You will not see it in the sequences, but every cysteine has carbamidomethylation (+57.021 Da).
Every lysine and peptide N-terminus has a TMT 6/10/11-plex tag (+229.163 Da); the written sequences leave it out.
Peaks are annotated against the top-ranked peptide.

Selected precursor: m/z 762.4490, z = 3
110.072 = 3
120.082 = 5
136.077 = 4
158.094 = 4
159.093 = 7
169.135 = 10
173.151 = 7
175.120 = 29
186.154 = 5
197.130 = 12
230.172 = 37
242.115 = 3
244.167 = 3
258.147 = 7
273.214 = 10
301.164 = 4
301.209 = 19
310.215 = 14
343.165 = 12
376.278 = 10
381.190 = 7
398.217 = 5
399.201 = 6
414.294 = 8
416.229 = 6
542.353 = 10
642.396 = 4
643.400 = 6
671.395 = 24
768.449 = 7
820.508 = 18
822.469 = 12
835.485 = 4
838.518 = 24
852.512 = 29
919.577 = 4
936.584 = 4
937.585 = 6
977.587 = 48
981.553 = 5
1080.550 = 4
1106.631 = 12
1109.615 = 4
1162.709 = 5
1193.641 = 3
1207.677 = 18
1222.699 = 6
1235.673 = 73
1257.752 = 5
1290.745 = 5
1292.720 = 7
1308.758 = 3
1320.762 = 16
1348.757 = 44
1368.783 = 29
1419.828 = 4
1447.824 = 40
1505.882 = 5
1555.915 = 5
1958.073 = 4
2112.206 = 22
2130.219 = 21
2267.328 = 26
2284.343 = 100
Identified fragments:
| m/z | ion |
|---|---|
| 175.120 | y1 |
| 416.229 | y3 |
| 642.396 | y5 |
| 838.518 | y7 |
| 937.585 | y8 |
| 1308.758 | y11 |
| 301.209 | b1 |
| 977.587 | b5 |
| 1106.631 | b6 |
| 1235.673 | b7 |
| 1348.757 | b8 |
| 1447.824 | b9 |
| 158.094 | y1-NH3 |
| 398.217 | y3-H2O |
| 399.201 | y3-NH3 |
| 1290.745 | y11-H2O |
| 273.214 | a1 |
| 1207.677 | a7 |
| 1320.762 | a8 |
| 1419.828 | a9 |
| 310.215 | internal-IVP |
| 120.082 | imm F |
| 230.172 | whole tag |
Ranking: {"AGKFDEEIVPVLIP[Oxidation]QR": 0.70}
Precursor neutral mass: 2284.325 Da

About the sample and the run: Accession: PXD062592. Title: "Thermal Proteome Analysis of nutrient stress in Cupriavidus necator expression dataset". In terms of species, the sample is from Cupriavidus necator H16. The sample: strain: H16; material: cells. Proteins were subjected to digestion with trypsin. Mass spectrometer used: Q Exactive. The software merged each recognised isotope cluster into one peak at charge 1.